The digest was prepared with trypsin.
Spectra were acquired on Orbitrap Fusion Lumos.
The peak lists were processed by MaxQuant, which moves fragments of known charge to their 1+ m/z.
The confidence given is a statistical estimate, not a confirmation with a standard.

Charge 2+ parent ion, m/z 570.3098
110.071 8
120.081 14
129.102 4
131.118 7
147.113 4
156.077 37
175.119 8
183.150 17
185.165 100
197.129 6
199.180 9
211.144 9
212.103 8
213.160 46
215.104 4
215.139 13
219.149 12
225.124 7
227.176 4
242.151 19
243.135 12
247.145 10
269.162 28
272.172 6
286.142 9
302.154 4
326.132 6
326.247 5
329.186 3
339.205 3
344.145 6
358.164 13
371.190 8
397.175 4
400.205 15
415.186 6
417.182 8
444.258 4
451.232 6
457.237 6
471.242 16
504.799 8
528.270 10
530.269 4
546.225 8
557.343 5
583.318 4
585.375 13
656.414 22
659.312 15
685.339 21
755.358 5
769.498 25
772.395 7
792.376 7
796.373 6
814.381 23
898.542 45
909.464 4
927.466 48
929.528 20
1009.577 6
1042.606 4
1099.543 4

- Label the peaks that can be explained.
  156.077 -> y1; 269.162 -> y2; 400.205 -> y3; 471.242 -> y4; 685.339 -> y6; 814.381 -> y7; 927.466 -> y8; 213.160 -> b2; 326.247 -> b3; 796.373 -> y7-H2O; 909.464 -> y8-H2O; 185.165 -> a2; 199.180 -> int(IL-CO); 215.104 -> int(DV); 215.139 -> int(LE-CO); 225.124 -> int(LE-H2O); 227.176 -> int(IL); 243.135 -> int(LE); 286.142 -> int(DVA); 302.154 -> int(VAM); 344.145 -> int(EDV); 358.164 -> int(LED); 415.186 -> int(EDVA); 417.182 -> int(DVAM); 110.071 -> Imm-H

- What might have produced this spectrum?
  - VILEDVAMLH | 0.99

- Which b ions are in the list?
  b2 and b3.

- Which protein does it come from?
  Bifunctional glutamate/proline--tRNA ligase (Eprs1, Q8CGC7), residues 251 to 260.

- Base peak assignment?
  m/z 185.165, ion a2, the first 2 residues (VI), charge 1+, minus CO.